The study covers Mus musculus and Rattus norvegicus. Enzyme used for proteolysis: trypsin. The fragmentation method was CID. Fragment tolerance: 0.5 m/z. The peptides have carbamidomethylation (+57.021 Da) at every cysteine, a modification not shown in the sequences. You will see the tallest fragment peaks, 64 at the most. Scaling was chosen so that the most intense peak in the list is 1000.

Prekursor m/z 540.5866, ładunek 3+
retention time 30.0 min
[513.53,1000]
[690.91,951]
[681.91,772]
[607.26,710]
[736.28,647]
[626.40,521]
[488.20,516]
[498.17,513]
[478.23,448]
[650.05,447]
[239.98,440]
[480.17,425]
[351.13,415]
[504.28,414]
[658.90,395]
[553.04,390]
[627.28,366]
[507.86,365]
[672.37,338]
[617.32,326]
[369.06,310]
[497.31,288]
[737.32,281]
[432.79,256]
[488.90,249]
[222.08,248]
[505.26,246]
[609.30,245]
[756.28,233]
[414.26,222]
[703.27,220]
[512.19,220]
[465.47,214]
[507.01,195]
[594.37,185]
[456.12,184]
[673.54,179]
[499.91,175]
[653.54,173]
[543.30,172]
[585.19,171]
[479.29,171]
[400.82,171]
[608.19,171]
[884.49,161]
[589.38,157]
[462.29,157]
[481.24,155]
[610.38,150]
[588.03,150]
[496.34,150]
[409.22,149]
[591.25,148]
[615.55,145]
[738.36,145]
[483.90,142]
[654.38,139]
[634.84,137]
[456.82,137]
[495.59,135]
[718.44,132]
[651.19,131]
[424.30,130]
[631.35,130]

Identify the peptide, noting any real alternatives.
[-17.0265]-QKEEEEKEEAM[+15.9949]LK
Confidence: 0.99
Also possible: none

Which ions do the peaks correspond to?
  478.23 y4
  607.26 y5
  736.28 y6
  432.79 y7²⁺
  497.31 y8²⁺
  626.40 y10²⁺
  690.91 y11²⁺
  498.17 b4
  756.28 b6
  222.08 b2-H2O
  351.13 b3-H2O
  480.17 b4-H2O
  239.98 b2 or y4²⁺
  369.06 b3 or y6²⁺
  479.29 y4 iso1
  481.24 b4-H2O iso1
  608.19 y5 iso1

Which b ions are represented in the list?
b4 and b6.

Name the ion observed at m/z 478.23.
That's y4 at m/z 478.23, in other words the last 4 residues (AMLK), charge 1+.

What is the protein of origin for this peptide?
Regulating synaptic membrane exocytosis protein 1 (Rims1, Q99NE5, Mus musculus), residues 43 to 55 (not unique: other genes encoding it, 2).

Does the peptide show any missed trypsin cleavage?
The chain stayed uncut after K2 and K7, which makes 2.